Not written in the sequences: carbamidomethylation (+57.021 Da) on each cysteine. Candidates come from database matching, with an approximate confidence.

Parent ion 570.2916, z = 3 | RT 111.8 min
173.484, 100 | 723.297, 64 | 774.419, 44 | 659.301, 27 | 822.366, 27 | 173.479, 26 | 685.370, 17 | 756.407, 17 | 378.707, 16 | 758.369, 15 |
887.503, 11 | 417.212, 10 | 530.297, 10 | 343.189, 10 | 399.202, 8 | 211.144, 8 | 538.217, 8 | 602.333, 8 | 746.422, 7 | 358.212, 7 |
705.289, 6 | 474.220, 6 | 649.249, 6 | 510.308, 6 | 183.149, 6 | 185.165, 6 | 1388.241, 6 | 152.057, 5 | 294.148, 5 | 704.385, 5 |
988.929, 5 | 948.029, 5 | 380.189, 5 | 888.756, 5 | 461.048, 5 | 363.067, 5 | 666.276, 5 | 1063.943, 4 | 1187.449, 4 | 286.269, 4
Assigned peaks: 183.149 [a_2] | 211.144 [b_2] | 294.148 [y_2] | 358.212 [b_3] | 417.212 [internal PFTA] | 474.220 [y_4-CH4SO] | 530.297 [internal PFTAI] | 538.217 [y_4] | 602.333 [b_5] | 649.249 [y_5-NH3] | 659.301 [y_6-CH4SO] | 666.276 [y_5] | 685.370 [b_6-H2O] | 705.289 [y_6-H2O] | 723.297 [y_6] | 746.422 [a_7] | 756.407 [b_7-H2O] | 758.369 [y_7-CH4SO] | 774.419 [b_7] | 822.366 [y_7] | 887.503 [b_8]
Suggested sequence: PIFPFTAIVGQDEM(+15.99)K (prob. 0.99)
Modifications: oxidation on M14
Formula: C79H121N17O23S
Calculated mass: 1707.8542 Da
Order not fixed by the main ion series: P1-I2, P4-F5, T6-A7, D12-E13, M14-K15

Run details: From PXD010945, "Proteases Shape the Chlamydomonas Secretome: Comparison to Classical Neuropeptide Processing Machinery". The sample originates from Chlamydomonas reinhardtii. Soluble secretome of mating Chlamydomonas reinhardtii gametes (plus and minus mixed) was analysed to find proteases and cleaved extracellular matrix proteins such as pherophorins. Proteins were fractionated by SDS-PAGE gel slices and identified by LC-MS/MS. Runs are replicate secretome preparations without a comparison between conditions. Sample conditions: material: soluble secretome of mating gametes; extract: SDS-PAGE gel slice, tryptic digest. Protease for the digest: trypsin. Measured on Orbitrap Fusion (HCD).